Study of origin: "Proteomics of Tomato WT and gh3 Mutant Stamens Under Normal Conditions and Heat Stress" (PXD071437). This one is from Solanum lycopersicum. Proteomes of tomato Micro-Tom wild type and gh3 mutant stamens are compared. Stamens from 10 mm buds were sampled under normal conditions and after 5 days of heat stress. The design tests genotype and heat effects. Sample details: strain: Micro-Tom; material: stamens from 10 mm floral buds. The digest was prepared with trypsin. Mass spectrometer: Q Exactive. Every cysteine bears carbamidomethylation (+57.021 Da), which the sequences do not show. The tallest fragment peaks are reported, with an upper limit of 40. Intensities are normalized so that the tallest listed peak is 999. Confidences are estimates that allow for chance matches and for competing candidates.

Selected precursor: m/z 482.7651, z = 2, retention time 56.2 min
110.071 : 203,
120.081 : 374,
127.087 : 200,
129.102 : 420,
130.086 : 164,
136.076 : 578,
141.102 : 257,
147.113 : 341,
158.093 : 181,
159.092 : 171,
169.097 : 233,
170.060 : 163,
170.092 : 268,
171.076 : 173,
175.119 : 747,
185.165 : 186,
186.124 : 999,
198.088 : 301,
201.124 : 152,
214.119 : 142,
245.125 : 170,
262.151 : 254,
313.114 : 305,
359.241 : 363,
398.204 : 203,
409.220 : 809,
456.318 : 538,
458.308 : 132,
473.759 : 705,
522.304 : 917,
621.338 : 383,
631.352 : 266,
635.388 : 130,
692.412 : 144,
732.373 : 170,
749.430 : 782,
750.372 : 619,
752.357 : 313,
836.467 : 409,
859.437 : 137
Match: QSGGLLFSR
Assignment confidence: very high
Competing matches: -
Molecular formula: C42H69N13O13
Calculated mass: 963.5138 Da
Mass error: +1.9 ppm
Explained intensity: 44%
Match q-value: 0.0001
From protein: P-type Ca(2+) transporter (LOC101257236, A0A3Q7J1A8)
Position in protein: 701-709
Species: Solanum lycopersicum
Neutral mass: 963.516 Da
Order not shown by the fragments: none
Assigned peaks:
120.081  imm. F
158.093  y1-NH3
175.119  y1
198.088  b2-H2O
245.125  a3
262.151  y2
313.114  b4-NH3
409.220  y3
473.759  prec-H2O++
522.304  y4
635.388  y5
692.412  y6
749.430  y7
836.467  y8